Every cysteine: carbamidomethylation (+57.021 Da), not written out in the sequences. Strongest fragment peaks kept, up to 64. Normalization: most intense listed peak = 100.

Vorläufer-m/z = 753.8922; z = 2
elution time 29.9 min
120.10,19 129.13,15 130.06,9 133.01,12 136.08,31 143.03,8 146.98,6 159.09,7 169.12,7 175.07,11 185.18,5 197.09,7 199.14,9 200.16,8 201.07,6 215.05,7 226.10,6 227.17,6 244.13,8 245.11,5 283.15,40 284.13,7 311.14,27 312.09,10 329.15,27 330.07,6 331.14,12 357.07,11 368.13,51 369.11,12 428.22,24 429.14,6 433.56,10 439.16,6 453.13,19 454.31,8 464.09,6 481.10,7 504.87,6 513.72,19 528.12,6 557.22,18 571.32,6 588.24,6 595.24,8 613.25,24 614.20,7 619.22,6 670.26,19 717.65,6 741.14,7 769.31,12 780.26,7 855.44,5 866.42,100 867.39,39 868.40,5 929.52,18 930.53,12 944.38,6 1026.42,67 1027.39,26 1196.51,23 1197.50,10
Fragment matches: y1 = 175.07; y3 = 329.15; y4 = 428.22; y5 = 557.22; y6 = 670.26; y7 = 769.31; y8 = 866.42; y9 = 1026.42; y9^2+ = 513.72; y11 = 1196.51; b3 = 368.13; b4 = 481.10; y2-17 = 215.05; b4-17 = 464.09; a2 = 283.15; a4 = 453.13; a5 = 613.25; b2 or y3-18 = 311.14; Imm-F = 120.10; b3 isotope = 369.11; y4 isotope = 429.14; y8 isotope = 867.39; y9 isotope = 1027.39; y11 isotope = 1197.50
Assignment: YFGICPVLEVPGR
P(correct): 99%
PTMs: only the fixed ones | Calculated mass: 1505.7701 Da | Mass error: -0.1 ppm | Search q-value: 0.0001

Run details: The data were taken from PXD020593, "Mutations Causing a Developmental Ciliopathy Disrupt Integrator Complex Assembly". The study's record names Drosophila melanogaster and Homo sapiens. Recorded for this sample: strain: S2. The proteins underwent trypsin digestion. These spectra were measured on Orbitrap Fusion. Fragment tolerance: 0.5 m/z.